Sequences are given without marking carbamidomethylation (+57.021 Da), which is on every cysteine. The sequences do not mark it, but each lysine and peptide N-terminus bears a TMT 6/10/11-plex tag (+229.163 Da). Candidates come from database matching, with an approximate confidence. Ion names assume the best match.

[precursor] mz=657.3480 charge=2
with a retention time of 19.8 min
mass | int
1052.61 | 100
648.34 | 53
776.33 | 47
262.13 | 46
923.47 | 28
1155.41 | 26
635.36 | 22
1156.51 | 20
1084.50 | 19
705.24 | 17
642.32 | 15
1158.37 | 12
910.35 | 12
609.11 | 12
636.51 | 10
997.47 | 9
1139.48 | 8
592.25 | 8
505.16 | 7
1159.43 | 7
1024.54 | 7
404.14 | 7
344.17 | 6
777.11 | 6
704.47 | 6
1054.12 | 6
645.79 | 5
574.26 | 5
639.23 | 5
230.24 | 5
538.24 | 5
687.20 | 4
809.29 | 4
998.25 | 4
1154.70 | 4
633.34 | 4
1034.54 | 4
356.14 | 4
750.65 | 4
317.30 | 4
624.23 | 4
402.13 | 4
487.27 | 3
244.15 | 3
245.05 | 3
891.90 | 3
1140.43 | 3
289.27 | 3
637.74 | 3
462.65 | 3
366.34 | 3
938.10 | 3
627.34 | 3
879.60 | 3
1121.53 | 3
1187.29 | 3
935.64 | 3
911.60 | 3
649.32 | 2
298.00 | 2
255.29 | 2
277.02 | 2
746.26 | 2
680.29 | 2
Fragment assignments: 262.13 y2; 538.24 y4; 609.11 y5; 809.29 y7; 910.35 y8; 997.47 y9; 404.14 b2; 505.16 b3; 592.25 b4; 776.33 b6; 923.47 b7; 1052.61 b8; 1139.48 b9; 244.15 y2-H2O; 487.27 b3-H2O; 574.26 b4-H2O; 1034.54 b8-H2O; 1121.53 b9-H2O; 289.27 a1; 705.24 b5 or y6-NH3; 648.34 p-H2O^2; 1140.43 b9 13C
Top hit: SSTSLAFESR
Match probability: 99%
Molecular formula: C53[13C]4H93N14[15N]O20
Theoretical neutral mass: 1312.6826 Da
Explained intensity: 60%
Cleavages seen: 9 of 9
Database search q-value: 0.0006
Observed mass: 1312.681 Da

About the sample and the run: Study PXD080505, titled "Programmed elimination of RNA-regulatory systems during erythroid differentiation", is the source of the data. Organisms in this study: Homo sapiens and Mus musculus. Recorded for this sample: material: sorted blood reticulocytes; method: TMT multiplexed, SPS-MS3 with FAIMS; fraction: BPRP fraction 01. Peptides were produced with trypsin as the protease. The spectra were recorded with CID fragmentation. Expect fragment mass errors of up to 0.5 m/z.